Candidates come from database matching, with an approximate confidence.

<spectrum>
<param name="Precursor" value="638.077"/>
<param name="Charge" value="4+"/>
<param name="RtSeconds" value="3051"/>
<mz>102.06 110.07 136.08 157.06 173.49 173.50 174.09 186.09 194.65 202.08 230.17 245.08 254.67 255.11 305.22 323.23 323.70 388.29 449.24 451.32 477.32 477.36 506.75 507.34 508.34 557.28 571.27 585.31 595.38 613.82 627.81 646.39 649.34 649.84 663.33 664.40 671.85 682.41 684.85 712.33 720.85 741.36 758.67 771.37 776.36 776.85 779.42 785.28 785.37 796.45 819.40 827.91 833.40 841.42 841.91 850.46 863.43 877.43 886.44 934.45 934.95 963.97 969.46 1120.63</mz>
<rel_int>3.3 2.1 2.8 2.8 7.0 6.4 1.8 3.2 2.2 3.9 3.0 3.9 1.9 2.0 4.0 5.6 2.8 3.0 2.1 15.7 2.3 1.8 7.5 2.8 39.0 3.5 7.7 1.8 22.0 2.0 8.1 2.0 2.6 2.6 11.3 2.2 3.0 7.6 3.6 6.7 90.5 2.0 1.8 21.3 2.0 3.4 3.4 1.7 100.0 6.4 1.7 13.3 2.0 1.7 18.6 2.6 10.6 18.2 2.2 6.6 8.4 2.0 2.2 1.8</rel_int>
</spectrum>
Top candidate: RQAQQERDELADEIANSSGK(+304.21), probability 99%
Formula: C97[13C]7H174N32[15N]2O40
Theoretical neutral mass: 2548.2802 Da
Backbone bonds with an ion: 14 of 19
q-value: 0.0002
Protein match: Myosin-9 (Myh9, Q8VDD5)
Measured neutral mass: 2548.279 Da
Fragment ions: 451.32 [y_1], 508.34 [y_2], 254.67 [y_2++], 595.38 [y_3], 682.41 [y_4], 796.45 [y_5], 741.36 [b_6], 449.24 [b_7++], 506.75 [b_8++], 571.27 [b_9++], 627.81 [b_10++], 663.33 [b_11++], 720.85 [b_12++], 785.37 [b_13++], 841.91 [b_14++], 877.43 [b_15++], 934.45 [b_16++], 664.40 [y_4-H2O], 779.42 [y_5-NH3], 850.46 [y_6-NH3], 712.33 [b_12-NH3++], 776.36 [b_13-H2O++], 776.85 [b_13-NH3++], 833.40 [b_14-NH3++], 969.46 [b_17-NH3++], 174.09 [internal NS-CO], 186.09 [internal AN], 202.08 [internal NS], 245.08 [internal DE], 102.06 [E immonium], 305.22 [intact tag], 934.95 [b_16++ isotope]

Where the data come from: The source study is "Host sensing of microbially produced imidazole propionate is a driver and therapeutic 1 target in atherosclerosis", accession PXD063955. The sample material stems from Mus musculus. Proteins were subjected to digestion with trypsin. The instrument was Orbitrap Fusion, and the fragmentation method was HCD.